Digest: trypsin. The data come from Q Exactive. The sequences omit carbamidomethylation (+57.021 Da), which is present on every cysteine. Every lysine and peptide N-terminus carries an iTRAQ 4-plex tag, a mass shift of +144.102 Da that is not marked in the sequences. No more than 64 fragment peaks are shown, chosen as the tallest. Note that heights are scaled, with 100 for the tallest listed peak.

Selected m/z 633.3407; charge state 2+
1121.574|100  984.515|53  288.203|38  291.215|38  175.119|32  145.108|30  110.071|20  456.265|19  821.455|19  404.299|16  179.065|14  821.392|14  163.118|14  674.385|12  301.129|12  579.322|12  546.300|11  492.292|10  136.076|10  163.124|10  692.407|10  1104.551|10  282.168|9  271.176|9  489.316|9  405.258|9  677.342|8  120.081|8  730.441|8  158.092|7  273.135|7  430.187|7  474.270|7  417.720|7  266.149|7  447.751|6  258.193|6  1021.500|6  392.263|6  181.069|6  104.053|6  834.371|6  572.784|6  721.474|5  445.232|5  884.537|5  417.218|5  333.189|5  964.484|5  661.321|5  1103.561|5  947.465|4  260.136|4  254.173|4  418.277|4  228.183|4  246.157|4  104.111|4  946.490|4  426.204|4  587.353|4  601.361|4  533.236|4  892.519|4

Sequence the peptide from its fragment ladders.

For the precursor at m/z 633.3407 in charge state 2+, the neutral mass is 1264.667 Da.

In the y series, reading runs from the C-terminus and begins at water plus a proton (19.018):
y1 175.119: +156.101 = R
y2 288.203: +113.084 = L/I
y? 474.270: +186.067 = a gap that could be W, or A + D, or E + G
y? 587.353: +113.083 = L/I
y? 674.385: +87.032 = S
y? 821.455: +147.070 = F
y? 984.515: +163.060 = Y
Last y ion to whole peptide (MH+): 281.16 = H with the terminal +144.10

We read the b series from the N-terminus, starting from a proton (1.007):
b1 282.168: +281.161 = H with the terminal +144.10
b2 445.232: +163.064 = Y

Putting the steps together: HYFSL<gap 186.067>LR. This is not a full sequence. Mass does not tell L from I, so L stands for either.

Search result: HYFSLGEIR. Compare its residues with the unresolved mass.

- GE: calculated 186.064, observed 186.067
Total: 1264.669 Da calculated, 1264.667 Da from the precursor.

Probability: 0.99
Labelled peaks: 175.119 (y1+) | 288.203 (y2+) | 474.270 (y4+) | 587.353 (y5+) | 674.385 (y6+) | 821.455 (y7+) | 984.515 (y8+) | 282.168 (b1+) | 445.232 (b2+) | 158.092 (y1-NH3+) | 271.176 (y2-NH3+) | 661.321 (b4-H2O+) | 254.173 (a1+) | 110.071 (imm(H)) | 120.081 (imm(F)) | 136.076 (imm(Y)) | 145.108 (tag ion)